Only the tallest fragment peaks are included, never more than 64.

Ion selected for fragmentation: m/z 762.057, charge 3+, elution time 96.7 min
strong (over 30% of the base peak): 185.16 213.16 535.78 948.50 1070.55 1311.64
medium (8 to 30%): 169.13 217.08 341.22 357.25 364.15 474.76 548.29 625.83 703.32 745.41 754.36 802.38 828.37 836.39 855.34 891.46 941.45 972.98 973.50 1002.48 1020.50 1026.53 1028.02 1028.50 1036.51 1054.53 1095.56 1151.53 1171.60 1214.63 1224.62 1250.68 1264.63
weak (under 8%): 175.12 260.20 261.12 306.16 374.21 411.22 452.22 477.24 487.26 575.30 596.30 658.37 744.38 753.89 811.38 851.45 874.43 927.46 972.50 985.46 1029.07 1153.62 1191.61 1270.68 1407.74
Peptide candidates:
- VIQYEMLHVTPPMSSPDVLK: 99%
Modifications: none
Molecular formula: C103H166N24O30S2
Theoretical neutral mass: 2283.1643 Da
Share of listed intensity explained: 40%
Cleavages seen: 10 of 19
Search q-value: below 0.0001
Neutral mass: 2283.149 Da
Order not shown by the fragments: V1-I2, Y4-L7, P12-M13, S15-V18, L19-K20
Matched peaks:
* 185.16 = a2
* 213.16 = b2
* 260.20 = y2
* 341.22 = b3
* 487.26 = y9²⁺
* 535.78 = y10²⁺
* 548.29 = b9-H2O²⁺
* 658.37 = y6
* 745.41 = y7
* 972.50 = y17²⁺
* 973.50 = y9
* 1028.02 = y18-NH3²⁺
* 1036.51 = y18²⁺
* 1070.55 = y10
* 1095.56 = b9-H2O
* 1171.60 = y11
* 1214.63 = b10
* 1270.68 = y12
* 1407.74 = y13
Likely interfering peptide: LVSEFPYIEAEVK (2+), giving y5 575.30, y7 851.45, y8 948.50, y10 1224.62, y11 1311.64

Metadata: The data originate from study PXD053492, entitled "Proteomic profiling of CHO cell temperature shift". The analysed material came from Cricetulus griseus. Experimental condition: strain: CHO-K1 (monoclonal antibody producing); material: cells; medium: SFM-II; treatment: 37 °C (no shift). Digest: trypsin. The instrument was Orbitrap Eclipse, and the fragmentation method was HCD.